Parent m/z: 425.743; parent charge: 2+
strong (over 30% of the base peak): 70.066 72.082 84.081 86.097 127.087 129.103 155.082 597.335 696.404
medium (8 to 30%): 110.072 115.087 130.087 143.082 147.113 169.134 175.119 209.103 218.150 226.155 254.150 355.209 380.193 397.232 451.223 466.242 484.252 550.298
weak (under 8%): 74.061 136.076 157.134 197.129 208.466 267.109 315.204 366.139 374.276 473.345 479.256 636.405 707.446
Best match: GPVLEHAK
Probability: 0.99
Modifications: none
Chemical formula: C38H63N11O11
Matched intensity: 85%
Bonds covered: 7 of 7
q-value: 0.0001
Measured neutral mass: 849.471 Da
Matched peaks:
- P immonium, 70.066
- V immonium, 72.082
- K-NH3 immonium, 84.081
- L/I immonium, 86.097
- H immonium, 110.072
- a2, 127.087
- y1-H2O, 129.103
- y1-NH3, 130.087
- y1, 147.113
- b2, 155.082
- internal PV-CO, 169.134
- internal PV, 197.129
- internal HA, 209.103
- y2, 218.150
- a3, 226.155
- b3, 254.150
- internal EH, 267.109
- y3, 355.209
- internal LEH, 380.193
- y7++, 397.232
- y4-H2O, 466.242
- y4, 484.252
- y5, 597.335
- y6, 696.404

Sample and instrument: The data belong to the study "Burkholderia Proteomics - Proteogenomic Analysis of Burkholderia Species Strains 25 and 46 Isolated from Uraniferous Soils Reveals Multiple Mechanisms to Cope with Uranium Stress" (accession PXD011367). Taxonomy: Burkholderia sp. H5.7(2011). Experimental condition: strain: SRS-46; genome: SAMN08567954; material: cells; treatment: untreated (no uranium); dose: 0 µM uranium; time: 1 day; medium: 4 M medium with 0.04% yeast extract. enzyme=trypsin. Source instrument: Q Exactive.